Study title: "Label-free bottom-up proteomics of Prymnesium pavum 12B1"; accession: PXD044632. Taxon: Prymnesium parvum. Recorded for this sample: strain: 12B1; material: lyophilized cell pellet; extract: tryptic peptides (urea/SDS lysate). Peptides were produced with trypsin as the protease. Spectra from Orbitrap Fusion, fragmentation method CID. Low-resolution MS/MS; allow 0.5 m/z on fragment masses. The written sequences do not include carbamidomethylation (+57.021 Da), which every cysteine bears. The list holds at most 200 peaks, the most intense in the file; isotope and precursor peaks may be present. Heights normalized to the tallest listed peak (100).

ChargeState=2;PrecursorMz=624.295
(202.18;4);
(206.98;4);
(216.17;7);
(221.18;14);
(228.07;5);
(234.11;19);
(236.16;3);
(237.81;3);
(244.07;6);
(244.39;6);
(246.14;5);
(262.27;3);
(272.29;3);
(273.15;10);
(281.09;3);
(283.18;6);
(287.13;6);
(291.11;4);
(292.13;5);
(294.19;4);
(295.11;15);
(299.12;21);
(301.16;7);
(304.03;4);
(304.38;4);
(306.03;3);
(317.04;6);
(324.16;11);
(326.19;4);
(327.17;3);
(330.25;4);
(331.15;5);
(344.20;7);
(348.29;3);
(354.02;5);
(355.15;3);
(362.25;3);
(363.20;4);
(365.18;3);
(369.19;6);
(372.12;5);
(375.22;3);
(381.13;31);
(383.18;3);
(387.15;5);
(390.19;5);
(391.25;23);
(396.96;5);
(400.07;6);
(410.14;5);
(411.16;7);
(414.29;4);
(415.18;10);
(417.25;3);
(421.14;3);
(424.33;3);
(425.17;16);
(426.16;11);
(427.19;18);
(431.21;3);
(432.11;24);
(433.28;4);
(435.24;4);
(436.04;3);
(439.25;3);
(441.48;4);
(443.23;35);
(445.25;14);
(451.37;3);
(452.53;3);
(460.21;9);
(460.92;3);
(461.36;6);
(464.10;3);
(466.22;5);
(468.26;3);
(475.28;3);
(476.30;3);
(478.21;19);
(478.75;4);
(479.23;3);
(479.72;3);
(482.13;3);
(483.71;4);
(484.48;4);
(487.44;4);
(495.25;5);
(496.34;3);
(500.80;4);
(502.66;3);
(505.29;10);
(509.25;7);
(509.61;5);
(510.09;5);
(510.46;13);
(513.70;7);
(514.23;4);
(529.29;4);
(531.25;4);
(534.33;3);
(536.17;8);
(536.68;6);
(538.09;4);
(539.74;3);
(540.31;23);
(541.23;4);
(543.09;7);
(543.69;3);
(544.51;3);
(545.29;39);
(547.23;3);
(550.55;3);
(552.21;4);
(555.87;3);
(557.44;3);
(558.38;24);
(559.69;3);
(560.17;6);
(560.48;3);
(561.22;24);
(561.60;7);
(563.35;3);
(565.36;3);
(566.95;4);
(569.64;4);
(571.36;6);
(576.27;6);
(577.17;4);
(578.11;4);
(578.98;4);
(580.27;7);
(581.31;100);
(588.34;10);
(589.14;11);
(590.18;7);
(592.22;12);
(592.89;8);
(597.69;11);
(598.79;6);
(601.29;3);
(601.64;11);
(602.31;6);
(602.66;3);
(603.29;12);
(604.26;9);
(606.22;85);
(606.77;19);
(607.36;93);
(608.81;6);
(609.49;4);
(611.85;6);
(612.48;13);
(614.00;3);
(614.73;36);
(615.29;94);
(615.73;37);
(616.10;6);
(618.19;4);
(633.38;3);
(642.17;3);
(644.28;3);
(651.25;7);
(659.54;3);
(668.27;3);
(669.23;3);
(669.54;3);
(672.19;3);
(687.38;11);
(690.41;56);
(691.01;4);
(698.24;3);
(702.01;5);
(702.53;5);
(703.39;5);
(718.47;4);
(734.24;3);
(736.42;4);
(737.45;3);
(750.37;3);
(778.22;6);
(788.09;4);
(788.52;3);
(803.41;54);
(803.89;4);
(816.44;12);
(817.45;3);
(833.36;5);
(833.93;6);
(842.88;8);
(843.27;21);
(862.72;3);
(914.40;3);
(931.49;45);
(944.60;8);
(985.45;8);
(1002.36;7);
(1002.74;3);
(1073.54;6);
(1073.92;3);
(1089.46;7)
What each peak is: 432.11 -> y3, 561.22 -> y4, 690.41 -> y5, 803.41 -> y6, 931.49 -> y7, 545.29 -> y9^2, 246.14 -> b3, 445.25 -> b5, 558.38 -> b6, 687.38 -> b7, 816.44 -> b8, 1073.54 -> b10, 415.18 -> y3-NH3, 985.45 -> y8-NH3, 299.12 -> b4-H2O, 427.19 -> b5-H2O, 540.31 -> b6-H2O, 615.29 -> p-H2O^2, 433.28 -> y3 13C, 817.45 -> b8 13C
Plausible peptides:
1. SASAQLEEQER - 0.99
Molecular formula: C49H82N16O22 | Backbone bonds with an ion: 8 of 10 | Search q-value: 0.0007 | Observed mass: 1246.575 Da | Residues the ladder does not order: S1-A2, Q9-E10